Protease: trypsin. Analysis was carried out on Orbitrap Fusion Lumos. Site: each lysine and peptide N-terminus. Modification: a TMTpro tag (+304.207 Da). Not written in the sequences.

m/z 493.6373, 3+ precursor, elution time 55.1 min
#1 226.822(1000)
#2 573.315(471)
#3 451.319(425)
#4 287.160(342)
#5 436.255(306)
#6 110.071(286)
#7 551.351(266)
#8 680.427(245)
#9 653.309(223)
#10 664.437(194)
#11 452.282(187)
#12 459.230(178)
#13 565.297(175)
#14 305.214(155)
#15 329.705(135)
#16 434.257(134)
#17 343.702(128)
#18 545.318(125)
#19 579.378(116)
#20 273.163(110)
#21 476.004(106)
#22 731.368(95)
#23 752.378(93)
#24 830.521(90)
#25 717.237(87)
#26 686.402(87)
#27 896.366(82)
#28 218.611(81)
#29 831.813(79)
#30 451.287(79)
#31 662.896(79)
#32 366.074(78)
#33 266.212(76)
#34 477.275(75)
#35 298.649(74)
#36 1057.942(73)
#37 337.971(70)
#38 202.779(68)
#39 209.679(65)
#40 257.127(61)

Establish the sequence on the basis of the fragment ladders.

The precursor appears at m/z 493.6373 with charge 3+; its neutral mass is 1477.890 Da.

Stepping through the y ions from the C-terminus, beginning from water plus a proton (19.018):
y1 451.319: +432.301 = K(+304.21)
y2 579.378: +128.059 = Q
y3 680.427: +101.049 = T
Delta (MH+ - last y): 798.47 = an open gap

b-ion ladder, read starting at the N-terminus, from a single proton (1.007):
b1 436.255: +435.248 = M with the terminal +304.21
b2 573.315: +137.060 = H
b3 686.402: +113.087 = L/I

Given the precursor mass, the b ion at 686.402 and the y ion at 680.427 break bonds that are 113.08 apart: L/I

The spectrum matches MHLITQK, whose calculated mass is 1477.894 Da. These steps cannot tell L from I.

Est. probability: 0.98
Annotated peaks:
immonium H 110.071
b2^2 287.160
tag ion 305.214
b3^2 343.702
b1 436.255
y1 451.319
a2 545.318
b2 573.315
y2 579.378
y3 680.427
b3 686.402